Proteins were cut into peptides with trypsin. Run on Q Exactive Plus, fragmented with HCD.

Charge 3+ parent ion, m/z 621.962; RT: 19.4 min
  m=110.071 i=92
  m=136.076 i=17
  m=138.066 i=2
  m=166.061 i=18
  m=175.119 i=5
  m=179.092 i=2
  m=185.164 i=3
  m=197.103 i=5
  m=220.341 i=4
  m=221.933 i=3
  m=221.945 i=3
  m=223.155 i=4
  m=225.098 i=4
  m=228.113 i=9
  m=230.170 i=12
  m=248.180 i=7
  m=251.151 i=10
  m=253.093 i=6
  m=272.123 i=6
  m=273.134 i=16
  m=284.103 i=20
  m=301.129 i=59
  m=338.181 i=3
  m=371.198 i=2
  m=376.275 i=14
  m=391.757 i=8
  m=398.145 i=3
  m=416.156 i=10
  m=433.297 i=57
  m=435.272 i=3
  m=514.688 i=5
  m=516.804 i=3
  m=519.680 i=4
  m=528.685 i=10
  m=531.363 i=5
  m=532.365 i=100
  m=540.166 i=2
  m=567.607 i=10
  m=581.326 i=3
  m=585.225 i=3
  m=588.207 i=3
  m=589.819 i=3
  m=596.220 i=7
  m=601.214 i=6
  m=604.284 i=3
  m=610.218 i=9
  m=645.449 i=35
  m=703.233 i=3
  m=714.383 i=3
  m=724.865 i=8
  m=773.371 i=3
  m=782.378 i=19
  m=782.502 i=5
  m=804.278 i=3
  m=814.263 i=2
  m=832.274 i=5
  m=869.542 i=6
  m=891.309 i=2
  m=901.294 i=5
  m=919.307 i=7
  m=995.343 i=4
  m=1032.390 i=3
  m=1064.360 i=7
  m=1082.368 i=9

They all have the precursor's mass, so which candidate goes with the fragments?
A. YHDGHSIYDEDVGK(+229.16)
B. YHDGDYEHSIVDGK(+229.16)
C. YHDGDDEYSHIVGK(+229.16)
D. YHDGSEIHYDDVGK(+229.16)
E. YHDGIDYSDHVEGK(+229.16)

C: YHDGDDEYSHIVGK(+229.16). For the b and y ions, the match counts are 7 for A, 7 for B, 20 for C, 7 for D and 6 for E.

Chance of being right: 0.99
Fragment assignments: 110.07: imm H, 136.08: imm Y, 197.10: internal SH-28, 223.16: internal HI-28, 225.10: internal SH, 230.17: whole tag, 251.15: internal HI, 253.09: internal HD, 273.13: a2, 301.13: b2, 338.18: internal SHI, 376.28: y1, 391.76: y5^2, 398.15: b3-18, 416.16: b3, 433.30: y2, 435.27: y6^2, 516.80: y7^2, 532.37: y3, 567.61: y13^3, 581.33: y8^2, 588.21: b5, 601.21: b10-18^2, 610.22: b10^2, 645.45: y4, 703.23: b6, 724.87: y11^2, 773.37: y12-18^2, 782.38: y12^2, 782.50: y5, 804.28: a7, 814.26: b7-18, 832.27: b7, 869.54: y6, 995.34: b8, 1064.36: b9-18, 1082.37: b9